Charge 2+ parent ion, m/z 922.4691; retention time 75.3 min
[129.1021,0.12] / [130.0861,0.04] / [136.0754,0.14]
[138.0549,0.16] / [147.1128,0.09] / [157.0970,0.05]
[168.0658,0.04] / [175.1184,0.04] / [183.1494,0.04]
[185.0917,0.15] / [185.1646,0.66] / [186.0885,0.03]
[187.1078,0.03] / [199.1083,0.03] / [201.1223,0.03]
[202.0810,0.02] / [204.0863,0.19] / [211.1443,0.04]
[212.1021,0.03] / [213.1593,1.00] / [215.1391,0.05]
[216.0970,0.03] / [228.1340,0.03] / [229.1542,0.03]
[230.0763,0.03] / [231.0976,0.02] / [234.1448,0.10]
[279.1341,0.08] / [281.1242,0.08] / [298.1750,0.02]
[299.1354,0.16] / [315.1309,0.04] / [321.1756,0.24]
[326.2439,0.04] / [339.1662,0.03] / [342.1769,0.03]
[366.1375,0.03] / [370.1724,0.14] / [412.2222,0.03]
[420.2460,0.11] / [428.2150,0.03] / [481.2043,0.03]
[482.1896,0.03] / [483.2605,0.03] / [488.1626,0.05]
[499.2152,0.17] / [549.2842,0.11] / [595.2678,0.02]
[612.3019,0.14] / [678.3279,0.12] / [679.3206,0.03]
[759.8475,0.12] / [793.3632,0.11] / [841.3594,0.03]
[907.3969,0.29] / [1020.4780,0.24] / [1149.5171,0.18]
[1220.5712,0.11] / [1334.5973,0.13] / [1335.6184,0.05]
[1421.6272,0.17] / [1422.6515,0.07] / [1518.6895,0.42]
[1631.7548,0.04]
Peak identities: {"129.1021": "y1-H2O", "130.0861": "y1-NH3", "147.1128": "y1", "157.0970": "int(PS-CO)", "183.1494": "int(LP-CO)", "185.0917": "int(PS)", "185.1646": "a2", "186.0885": "int(NA)", "187.1078": "int(VS)", "202.0810": "int(SN)", "211.1443": "int(LP)", "213.1593": "b2", "228.1340": "int(IN)", "230.0763": "int(ND)", "234.1448": "y2", "281.1242": "int(PSN-H2O)", "298.1750": "int(LPS)", "299.1354": "int(PSN)", "315.1309": "int(NAE)", "321.1756": "y3", "326.2439": "b3", "370.1724": "int(PSNA)", "420.2460": "y4", "428.2150": "int(NAEI)", "488.1626": "int(NDEE)", "499.2152": "int(PSNAE)", "549.2842": "y5", "678.3279": "y6", "759.8475": "y14²⁺", "793.3632": "y7", "907.3969": "y8", "1020.4780": "y9", "1149.5171": "y10", "1220.5712": "y11", "1334.5973": "y12", "1421.6272": "y13", "1518.6895": "y14", "1631.7548": "y15"}
Proposed peptide: IVLPSNAEINDEEVSSK
Reliability: firm
Other possibilities: none
PTMs: none | Chemical formula: C78H130N20O31 | Bond coverage: 15 of 16 | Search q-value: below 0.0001 | Protein match: IgGFc-binding protein (si:dkey-65b12.6, A0A8M6YYG1) | Protein positions: 78-94 | Species: Danio rerio | Measured neutral mass: 1842.924 Da | Order not fixed by the main ion series: I1-V2

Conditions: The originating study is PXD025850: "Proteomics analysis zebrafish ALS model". Sample from Danio rerio. Experimental condition: material: whole larvae; time: 6 days post fertilization. The protein sample was treated with trypsin for digestion. Acquired on Q Exactive.